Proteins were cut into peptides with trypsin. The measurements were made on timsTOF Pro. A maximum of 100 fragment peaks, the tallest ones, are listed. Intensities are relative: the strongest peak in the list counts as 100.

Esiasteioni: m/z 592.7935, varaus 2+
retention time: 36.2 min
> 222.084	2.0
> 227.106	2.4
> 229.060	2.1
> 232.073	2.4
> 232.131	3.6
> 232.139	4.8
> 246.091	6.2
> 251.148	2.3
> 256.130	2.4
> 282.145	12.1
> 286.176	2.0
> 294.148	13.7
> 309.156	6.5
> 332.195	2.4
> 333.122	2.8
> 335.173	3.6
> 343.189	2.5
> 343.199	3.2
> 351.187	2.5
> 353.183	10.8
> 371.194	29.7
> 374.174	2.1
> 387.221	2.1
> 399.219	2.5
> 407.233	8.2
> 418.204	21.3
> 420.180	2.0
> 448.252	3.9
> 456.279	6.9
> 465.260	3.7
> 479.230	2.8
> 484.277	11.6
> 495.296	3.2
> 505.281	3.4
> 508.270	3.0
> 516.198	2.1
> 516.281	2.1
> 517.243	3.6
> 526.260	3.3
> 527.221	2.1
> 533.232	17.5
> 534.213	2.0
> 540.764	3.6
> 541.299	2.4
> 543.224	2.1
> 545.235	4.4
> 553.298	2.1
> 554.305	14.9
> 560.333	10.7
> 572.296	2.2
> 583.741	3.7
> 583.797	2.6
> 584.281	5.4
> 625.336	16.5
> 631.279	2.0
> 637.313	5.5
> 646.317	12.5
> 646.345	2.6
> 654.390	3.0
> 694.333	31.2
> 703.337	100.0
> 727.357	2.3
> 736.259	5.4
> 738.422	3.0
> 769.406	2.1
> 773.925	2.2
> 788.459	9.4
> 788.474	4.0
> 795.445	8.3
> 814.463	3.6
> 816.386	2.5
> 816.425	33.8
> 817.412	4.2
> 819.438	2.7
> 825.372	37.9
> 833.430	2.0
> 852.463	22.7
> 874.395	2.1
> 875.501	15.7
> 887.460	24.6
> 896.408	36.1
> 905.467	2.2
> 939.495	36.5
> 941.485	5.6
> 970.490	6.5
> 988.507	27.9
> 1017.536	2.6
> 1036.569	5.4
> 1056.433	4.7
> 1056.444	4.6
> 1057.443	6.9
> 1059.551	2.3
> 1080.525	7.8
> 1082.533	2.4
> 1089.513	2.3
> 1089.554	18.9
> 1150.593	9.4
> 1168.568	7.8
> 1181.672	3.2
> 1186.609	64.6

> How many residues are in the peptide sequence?
It contains 11 residues.

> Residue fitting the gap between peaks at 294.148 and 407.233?
Taking the difference yields 113.085, in agreement with leucine or isoleucine (L/I), residue mass 113.084.

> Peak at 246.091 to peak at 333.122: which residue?
gap=87.031; residue=serine (S); residue mass=87.032

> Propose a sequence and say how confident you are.
1) NMSGGIAFLM[Oxidation]K: high, 99%

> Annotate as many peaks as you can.
- 294.148: y2
- 407.233: y3
- 554.305: y4
- 625.336: y5
- 738.422: y6
- 795.445: y7
- 852.463: y8
- 939.495: y9
- 246.091: b2
- 333.122: b3
- 631.279: b7
- 875.501: y9-CH4SO
- 229.060: b2-NH3
- 543.224: b6-NH3
- 583.797: parent-H2O^2+
- 584.281: parent-NH3^2+

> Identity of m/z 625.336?
At m/z 625.336 the ion is y5, which denotes the last 5 residues (AFLMK), charge 1+.

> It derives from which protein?
Dihydrolipoyl dehydrogenase (CCNA_01805, A0A0H3C955), residues 93 to 103.